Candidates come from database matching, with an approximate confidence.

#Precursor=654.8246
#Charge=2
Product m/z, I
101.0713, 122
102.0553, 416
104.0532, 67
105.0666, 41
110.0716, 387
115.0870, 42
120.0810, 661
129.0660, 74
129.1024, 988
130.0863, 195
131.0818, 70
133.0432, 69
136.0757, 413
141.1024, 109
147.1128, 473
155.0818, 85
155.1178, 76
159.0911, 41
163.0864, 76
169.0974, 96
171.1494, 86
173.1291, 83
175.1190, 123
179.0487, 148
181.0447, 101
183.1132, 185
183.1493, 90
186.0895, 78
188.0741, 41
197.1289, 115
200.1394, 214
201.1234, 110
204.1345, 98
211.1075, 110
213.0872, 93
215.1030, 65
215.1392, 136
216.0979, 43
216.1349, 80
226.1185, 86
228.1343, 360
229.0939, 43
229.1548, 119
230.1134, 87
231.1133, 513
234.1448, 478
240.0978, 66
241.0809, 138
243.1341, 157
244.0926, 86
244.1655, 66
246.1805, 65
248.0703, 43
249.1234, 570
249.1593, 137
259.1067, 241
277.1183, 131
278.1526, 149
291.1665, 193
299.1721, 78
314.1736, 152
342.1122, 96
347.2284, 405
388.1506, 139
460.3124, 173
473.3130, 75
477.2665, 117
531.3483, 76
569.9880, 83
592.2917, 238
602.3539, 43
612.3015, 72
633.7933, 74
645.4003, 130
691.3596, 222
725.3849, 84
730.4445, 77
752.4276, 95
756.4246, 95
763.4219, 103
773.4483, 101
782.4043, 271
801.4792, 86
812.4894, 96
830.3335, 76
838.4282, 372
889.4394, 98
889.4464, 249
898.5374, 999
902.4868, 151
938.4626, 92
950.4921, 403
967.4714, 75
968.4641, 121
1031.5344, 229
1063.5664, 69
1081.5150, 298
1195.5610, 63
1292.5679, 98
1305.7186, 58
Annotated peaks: 147.1128: y1 +K, 204.1345: y2 +G, 291.1665: y3 +S, 477.2665: y5 +SV, 592.2917: y6 +D, 691.3596: y7 +V, 838.4282: y8 +F, 967.4714: y9 +E, 1081.5150: y10 +N, 1195.5610: y11 +N, 228.1343: b2 +IN, 129.1024: y1-H2O, 130.0863: y1-NH3, 211.1075: b2-NH3, 200.1394: a2, 102.0553: imm(E), 120.0810: imm(F)
Best candidate: INNEFVDSVSGK (near certain, 99%)
PTMs: none; Molecular formula: C56H89N15O21; Calculated monoisotopic mass: 1307.6357 Da; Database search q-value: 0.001; Source protein: Aldehyde dehydrogenase domain-containing protein (NEMVEDRAFT_v1g245626, A7SJA5); Location: 13-24; Organism: Nematostella vectensis; Observed mass: 1307.635 Da; Stretches of unproven order: S8-V9

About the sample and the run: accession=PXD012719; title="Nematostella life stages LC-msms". Sample origin: Nematostella vectensis. Digestion of the proteins employed trypsin. Which instrument? Q Exactive. These are deconvoluted peaks, so an ion of higher charge, the precursor included, can appear at its 1+ m/z.